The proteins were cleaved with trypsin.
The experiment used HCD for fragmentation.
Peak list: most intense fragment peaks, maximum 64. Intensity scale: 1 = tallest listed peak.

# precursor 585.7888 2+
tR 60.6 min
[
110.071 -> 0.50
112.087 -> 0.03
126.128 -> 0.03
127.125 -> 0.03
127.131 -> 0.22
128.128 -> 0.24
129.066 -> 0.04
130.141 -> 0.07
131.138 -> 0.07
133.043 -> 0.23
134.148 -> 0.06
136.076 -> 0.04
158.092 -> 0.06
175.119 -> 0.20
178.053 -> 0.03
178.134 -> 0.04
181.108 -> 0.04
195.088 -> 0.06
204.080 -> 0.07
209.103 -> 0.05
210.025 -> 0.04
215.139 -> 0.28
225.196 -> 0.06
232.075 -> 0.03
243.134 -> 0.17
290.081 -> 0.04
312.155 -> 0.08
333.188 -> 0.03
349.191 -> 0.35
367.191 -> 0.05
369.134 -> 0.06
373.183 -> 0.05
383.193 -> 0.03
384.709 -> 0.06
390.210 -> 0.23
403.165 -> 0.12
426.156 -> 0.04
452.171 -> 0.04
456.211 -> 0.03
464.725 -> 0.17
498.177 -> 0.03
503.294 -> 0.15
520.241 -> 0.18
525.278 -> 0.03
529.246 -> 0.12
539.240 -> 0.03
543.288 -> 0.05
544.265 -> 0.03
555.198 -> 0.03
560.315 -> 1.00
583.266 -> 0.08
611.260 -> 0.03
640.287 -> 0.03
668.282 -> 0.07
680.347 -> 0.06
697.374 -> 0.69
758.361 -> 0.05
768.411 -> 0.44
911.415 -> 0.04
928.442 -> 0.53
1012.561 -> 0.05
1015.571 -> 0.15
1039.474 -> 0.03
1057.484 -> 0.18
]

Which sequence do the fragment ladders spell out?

The precursor, m/z 585.7888 with charge state 2+, has neutral mass 1169.563 Da.

From a start of water plus a proton (19.018), the y ions read from the C-terminal end:
y1 175.119: +156.101 = R
y3 333.188: +158.069 = a gap that may be A + S, or G + T (this step gives no order)
y4 390.210: +57.022 = G
y5 503.294: +113.084 = L/I
y6 560.315: +57.021 = G
y7 697.374: +137.059 = H
y8 768.411: +71.037 = A
y9 928.442: +160.031 = C(+57.02)
y10 1057.484: +129.042 = E
Step from the final y ion to the whole peptide (MH+): 113.09 = L/I

For the b series, read from the N-terminus and start from a proton (1.007):
b2 243.134: +242.127 = a gap that may be E + L/I, or K + N (this step gives no order)
b3 403.165: +160.031 = C(+57.02)
b5 611.260: +208.095 = a gap that may be A + H (this step gives no order)
b6 668.282: +57.022 = G

Reading, N- to C-terminus: LEC[+57.0215]AHGLG<gap 158.069>R (unresolved stretches are given as masses). L stands for leucine or isoleucine, which have the same mass.

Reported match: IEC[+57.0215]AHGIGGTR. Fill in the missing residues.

158.069: GT, 158.069 by calculation
Whole peptide: calculated 1169.561 Da, measured 1169.563.

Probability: 99%
Ions assigned: 560.315 -> y6 | 697.374 -> y7 | 928.442 -> y9 | 110.071 -> immonium H | 768.411 -> y8 | 349.191 -> y7++ | 215.139 -> a2 | 133.043 -> immonium C(cam) | 390.210 -> y4 | 175.119 -> y1 | 1057.484 -> y10 | 520.241 -> y10-H2O++ | 243.134 -> b2 | 464.725 -> y9++ | 503.294 -> y5 | 529.246 -> y10++ | 403.165 -> b3 | 583.266 -> a5 | 668.282 -> b6 | 204.080 -> internal C[+57.0215]A-CO | 195.088 -> internal HG | 384.709 -> y8++ | 680.347 -> y7-NH3 | 369.134 -> internal C[+57.0215]AH | 158.092 -> y1-NH3 | 209.103 -> internal AH | 543.288 -> y6-NH3 | 373.183 -> y4-NH3 | 911.415 -> y9-NH3 | 290.081 -> internal EC[+57.0215] | 426.156 -> internal C[+57.0215]AHG | 181.108 -> internal AH-CO | 232.075 -> internal C[+57.0215]A | 333.188 -> y3 | 456.211 -> y9-NH3++ | 640.287 -> a6 | 611.260 -> b5 | 112.087 -> immonium R-NH3 | 1039.474 -> y10-H2O | 498.177 -> internal EC[+57.0215]AH